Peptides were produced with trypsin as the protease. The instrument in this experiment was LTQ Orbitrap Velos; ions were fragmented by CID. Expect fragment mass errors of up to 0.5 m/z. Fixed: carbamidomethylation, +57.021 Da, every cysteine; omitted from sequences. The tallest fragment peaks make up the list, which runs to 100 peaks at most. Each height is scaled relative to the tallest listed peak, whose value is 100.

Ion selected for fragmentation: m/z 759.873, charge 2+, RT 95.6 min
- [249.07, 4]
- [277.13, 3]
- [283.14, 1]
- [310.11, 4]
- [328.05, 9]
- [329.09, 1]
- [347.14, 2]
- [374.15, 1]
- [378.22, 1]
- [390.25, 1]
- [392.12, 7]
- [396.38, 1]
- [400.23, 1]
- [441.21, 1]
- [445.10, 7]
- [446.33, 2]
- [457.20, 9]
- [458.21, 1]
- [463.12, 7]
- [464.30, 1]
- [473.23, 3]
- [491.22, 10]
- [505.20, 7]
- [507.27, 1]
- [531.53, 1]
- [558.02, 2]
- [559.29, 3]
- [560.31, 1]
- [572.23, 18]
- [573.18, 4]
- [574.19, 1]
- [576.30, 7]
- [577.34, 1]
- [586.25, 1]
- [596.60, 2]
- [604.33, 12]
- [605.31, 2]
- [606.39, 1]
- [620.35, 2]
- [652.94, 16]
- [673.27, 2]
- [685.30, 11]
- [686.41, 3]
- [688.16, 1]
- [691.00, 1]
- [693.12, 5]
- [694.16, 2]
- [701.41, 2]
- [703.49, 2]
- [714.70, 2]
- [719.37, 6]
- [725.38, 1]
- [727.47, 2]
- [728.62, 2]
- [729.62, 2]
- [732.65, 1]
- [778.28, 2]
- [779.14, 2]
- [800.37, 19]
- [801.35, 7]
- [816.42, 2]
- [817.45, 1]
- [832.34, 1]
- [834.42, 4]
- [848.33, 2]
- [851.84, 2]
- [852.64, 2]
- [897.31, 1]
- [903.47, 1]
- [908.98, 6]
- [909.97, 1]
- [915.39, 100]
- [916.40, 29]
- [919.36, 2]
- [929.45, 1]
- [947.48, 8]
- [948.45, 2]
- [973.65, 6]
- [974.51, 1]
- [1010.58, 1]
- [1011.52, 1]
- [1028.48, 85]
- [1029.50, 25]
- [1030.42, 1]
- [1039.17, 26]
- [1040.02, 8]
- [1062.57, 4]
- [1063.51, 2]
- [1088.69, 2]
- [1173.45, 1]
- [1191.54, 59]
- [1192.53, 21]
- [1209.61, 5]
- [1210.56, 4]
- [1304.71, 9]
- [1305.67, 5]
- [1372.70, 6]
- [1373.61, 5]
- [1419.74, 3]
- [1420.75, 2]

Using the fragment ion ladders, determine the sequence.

The 2+ precursor at m/z 759.873 corresponds to a neutral mass of 1517.731 Da.

y ladder from the C-terminus, baseline water + proton = 19.018:
y 457.20: +438.18 = a gap of unknown composition
y 572.23: +115.03 = D
y 685.30: +113.07 = L/I
y 800.37: +115.07 = D
y 915.39: +115.02 = D
y 1028.48: +113.09 = L/I
y 1191.54: +163.06 = Y
y 1304.71: +113.17 = L/I
y 1419.74: +115.03 = D
From the last y ion up to MH+: 99.00 = V

For the b series, read from the N-terminus and start from a proton (1.007):
b 328.05: +327.04 = a gap of unknown composition
b 491.22: +163.17 = Y
b 604.33: +113.11 = L/I
b 719.37: +115.04 = D
b 834.42: +115.05 = D
b 947.48: +113.06 = L/I
b 1062.57: +115.09 = D
b 1209.61: +147.04 = F
b 1372.70: +163.09 = Y
Last b -> MH+ - H2O (whole peptide): 128.03 = K/Q

VDIYLDDLDFYK is the matched peptide, and its calculated mass is 1517.729 Da. The steps do not tell L from I or K from Q, so the letters chosen there are not shown by the ladders.

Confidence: high
Ions assigned:
  328.05 b3
  457.20 y3
  458.21 y3 isotope
  473.23 b4-18
  491.22 b4
  572.23 y4
  573.18 y4 isotope
  576.30 a5
  604.33 b5
  605.31 b5 isotope
  652.94 y10^2+
  685.30 y5
  686.41 y5 isotope
  719.37 b6
  800.37 y6
  801.35 y6 isotope
  834.42 b7
  915.39 y7
  916.40 y7 isotope
  919.36 a8
  947.48 b8
  948.45 b8 isotope
  1028.48 y8
  1029.50 y8 isotope
  1062.57 b9
  1063.51 b9 isotope
  1191.54 y9
  1192.53 y9 isotope
  1209.61 b10
  1210.56 b10 isotope
  1304.71 y10
  1305.67 y10 isotope
  1372.70 b11
  1373.61 b11 isotope
  1419.74 y11
  1420.75 y11 isotope